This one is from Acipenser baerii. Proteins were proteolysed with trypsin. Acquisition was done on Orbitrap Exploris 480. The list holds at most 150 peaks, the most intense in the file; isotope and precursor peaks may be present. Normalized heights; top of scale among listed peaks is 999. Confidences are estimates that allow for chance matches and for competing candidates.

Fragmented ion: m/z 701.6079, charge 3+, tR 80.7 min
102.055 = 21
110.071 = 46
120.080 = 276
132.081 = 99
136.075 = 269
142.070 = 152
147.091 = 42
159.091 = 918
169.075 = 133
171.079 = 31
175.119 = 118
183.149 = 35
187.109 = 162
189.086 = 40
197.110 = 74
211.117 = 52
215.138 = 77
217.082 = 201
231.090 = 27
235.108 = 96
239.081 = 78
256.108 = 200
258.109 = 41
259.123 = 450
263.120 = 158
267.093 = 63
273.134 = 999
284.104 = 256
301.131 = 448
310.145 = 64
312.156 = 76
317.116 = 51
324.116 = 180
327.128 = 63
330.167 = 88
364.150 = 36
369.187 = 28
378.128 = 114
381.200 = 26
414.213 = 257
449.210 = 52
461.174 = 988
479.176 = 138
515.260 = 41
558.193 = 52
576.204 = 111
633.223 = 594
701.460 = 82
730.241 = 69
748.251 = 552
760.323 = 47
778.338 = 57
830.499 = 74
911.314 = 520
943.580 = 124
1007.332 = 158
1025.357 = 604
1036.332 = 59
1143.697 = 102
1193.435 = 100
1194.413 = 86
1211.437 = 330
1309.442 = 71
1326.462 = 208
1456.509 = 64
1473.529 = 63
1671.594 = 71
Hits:
1. NWLTDFDWNYDGN(deam)HC(mmts)R | secure
Mods: deamidation on N13 and methylthio (MMTS) blocking on C15
Formula: C92H119N25O29S2
Monoisotopic mass: 2101.8047 Da
Backbone bonds with an ion: 14 of 15
Observed mass: 2101.802 Da
Order not fixed by the main ion series: N1-W2
Assignments:
ion	m/z
imm. H	110.071
imm. F	120.080
imm. Y	136.075
imm. W	159.091
y1	175.119
internal-TD-CO	189.086
internal-LT	215.138
internal-TD	217.082
y3 2+	231.090
a2	273.134
b2-NH3	284.104
b2	301.131
internal-LTD-H2O	312.156
y5 2+	317.116
y2	324.116
internal-LTD	330.167
internal-TDF	364.150
internal-DFD	378.128
b3	414.213
y3	461.174
internal-TDFD	479.176
b4	515.260
y4-H2O	558.193
y4	576.204
y5	633.223
y6-H2O	730.241
y6	748.251
b6-NH3	760.323
y7	911.314
y8	1025.357
y9-H2O	1193.435
y9-NH3	1194.413
y9	1211.437
y10-NH3	1309.442
y10	1326.462
y11-NH3	1456.509
y11	1473.529
y13-H2O	1671.594